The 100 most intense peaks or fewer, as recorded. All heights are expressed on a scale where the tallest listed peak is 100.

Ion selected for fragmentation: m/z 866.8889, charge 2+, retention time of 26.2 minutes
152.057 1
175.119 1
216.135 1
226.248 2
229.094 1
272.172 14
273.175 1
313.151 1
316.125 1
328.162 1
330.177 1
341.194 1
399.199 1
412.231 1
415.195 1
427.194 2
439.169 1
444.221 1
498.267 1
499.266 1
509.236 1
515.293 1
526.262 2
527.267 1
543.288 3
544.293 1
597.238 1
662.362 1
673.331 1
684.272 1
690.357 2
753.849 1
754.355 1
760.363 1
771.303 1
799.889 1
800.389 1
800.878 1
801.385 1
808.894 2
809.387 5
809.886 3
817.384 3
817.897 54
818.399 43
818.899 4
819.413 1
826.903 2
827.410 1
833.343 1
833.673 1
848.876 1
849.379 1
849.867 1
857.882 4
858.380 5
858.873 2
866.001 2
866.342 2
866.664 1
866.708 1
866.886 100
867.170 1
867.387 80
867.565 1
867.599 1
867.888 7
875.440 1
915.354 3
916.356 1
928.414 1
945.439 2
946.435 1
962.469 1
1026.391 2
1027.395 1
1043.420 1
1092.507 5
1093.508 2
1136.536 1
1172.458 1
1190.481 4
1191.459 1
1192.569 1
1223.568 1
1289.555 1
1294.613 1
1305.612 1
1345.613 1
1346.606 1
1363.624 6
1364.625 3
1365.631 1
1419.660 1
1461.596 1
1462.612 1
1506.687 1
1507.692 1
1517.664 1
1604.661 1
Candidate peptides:
  KSNNVFQGSSSSAS(+79.97)PR (99%)
Chemical formula: C67H110N23O29P
Precursor mass error: +3.2 ppm
Share of listed intensity explained: 91%
Cleavages seen: 15 of 15
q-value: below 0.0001
Measured neutral mass: 1731.763 Da
Order not shown by the fragments: none
Fragment assignments: 175.119 is y_1 | 216.135 is b_2 | 229.094 is internal-NN | 272.172 is y_2 | 273.175 is y_2 13C | 313.151 is b_3-NH3 | 316.125 is internal-SNN | 328.162 is internal-NNV | 330.177 is b_3 | 341.194 is y_3-H3PO4 | 412.231 is y_4-H3PO4 | 415.195 is internal-SNNV | 427.194 is b_4-NH3 | 439.169 is y_3 | 444.221 is b_4 | 499.266 is y_5-H3PO4 | 515.293 is a_5 | 526.262 is b_5-NH3 | 527.267 is b_5-NH3 13C | 543.288 is b_5 | 544.293 is b_5 13C | 597.238 is y_5 | 662.362 is a_6 | 673.331 is b_6-NH3 | 684.272 is y_6 | 690.357 is b_6 | 753.849 is y_15-H3PO4++ | 754.355 is y_15-H3PO4++ 13C | 760.363 is y_8-H3PO4 | 771.303 is y_7 | 817.384 is y_9-H3PO4 | 817.897 is parent-H3PO4++ | 818.399 is parent-H3PO4++ 13C | 818.899 is parent-H3PO4++ 13C2 | 857.882 is parent-H2O++ | 858.380 is parent-NH3++ | 866.886 is parent++ | 867.387 is parent++ 13C | 867.888 is parent++ 13C2 | 875.440 is b_8 | 915.354 is y_9 | 916.356 is y_9 13C | 945.439 is b_9-NH3 | 946.435 is b_9-NH3 13C | 962.469 is b_9 | 1026.391 is y_10-NH3 | 1027.395 is y_10-NH3 13C | 1043.420 is y_10 | 1092.507 is y_11-H3PO4 | 1093.508 is y_11-H3PO4 13C | 1136.536 is b_11 | 1190.481 is y_11 | 1223.568 is b_12 | 1289.555 is y_12 | 1294.613 is b_13 | 1305.612 is y_13-H3PO4 | 1363.624 is b_14-H3PO4 | 1364.625 is b_14-H3PO4 13C | 1365.631 is b_14-H3PO4 13C2 | 1419.660 is y_14-H3PO4 | 1461.596 is b_14 | 1506.687 is y_15-H3PO4 | 1507.692 is y_15-H3PO4 13C | 1604.661 is y_15

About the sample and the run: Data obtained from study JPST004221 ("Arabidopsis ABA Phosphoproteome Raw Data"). Sample species: Arabidopsis thaliana. The sample: strain: Col-0; genotype: wild type; material: root; treatment: abscisic acid (ABA); dose: 50 µM; time: 0 min; extract: phosphopeptide enrichment (HAMMOC). Digest: trypsin. Setup: Q Exactive, HCD.